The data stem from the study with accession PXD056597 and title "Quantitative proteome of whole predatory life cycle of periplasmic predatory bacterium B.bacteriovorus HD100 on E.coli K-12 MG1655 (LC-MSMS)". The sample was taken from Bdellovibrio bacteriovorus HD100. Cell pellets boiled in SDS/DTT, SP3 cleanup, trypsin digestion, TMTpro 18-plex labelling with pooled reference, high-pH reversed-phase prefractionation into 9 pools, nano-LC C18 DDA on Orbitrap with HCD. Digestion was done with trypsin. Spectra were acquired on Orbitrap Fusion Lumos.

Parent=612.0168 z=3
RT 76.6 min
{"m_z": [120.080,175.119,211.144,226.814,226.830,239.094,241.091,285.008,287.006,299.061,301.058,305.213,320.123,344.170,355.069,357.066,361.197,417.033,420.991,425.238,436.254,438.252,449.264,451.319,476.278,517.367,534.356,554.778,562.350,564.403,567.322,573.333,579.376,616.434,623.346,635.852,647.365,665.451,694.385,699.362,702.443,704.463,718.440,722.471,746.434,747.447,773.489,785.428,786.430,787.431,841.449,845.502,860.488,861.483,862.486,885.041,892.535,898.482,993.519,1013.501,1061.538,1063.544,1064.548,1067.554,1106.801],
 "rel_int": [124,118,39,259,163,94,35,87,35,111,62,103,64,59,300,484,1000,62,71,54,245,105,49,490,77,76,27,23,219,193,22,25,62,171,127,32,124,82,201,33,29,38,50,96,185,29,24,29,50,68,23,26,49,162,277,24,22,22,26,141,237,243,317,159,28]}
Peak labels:
ion	m/z
y1	451.32
y2	564.40
y3	665.45
y4	722.47
b2	476.28
b3	623.35
b4	694.39
b5	841.45
b7	1013.50
y4-H2O	704.46
FGD internal	320.12
imm(F)	120.08
tag ion	305.21
Match: [TMTpro]-GNFAFGDVGTIK[TMTpro]
ID confidence: 99%
Alternative assignments: nothing close
PTMs: a TMTpro tag on the N-terminus and a TMTpro tag on K12; Elemental formula: C72[13C]14H134N16[15N]4O23; Precursor error: +0.2 ppm; Share of listed intensity explained: 22%; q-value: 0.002; Source protein: Putative secreted nuclease (endA, Q6MPC3); Residues: 131-142; Species: Bdellovibrio bacteriovorus; Residues the ladder does not order: G1-N2, G6-D7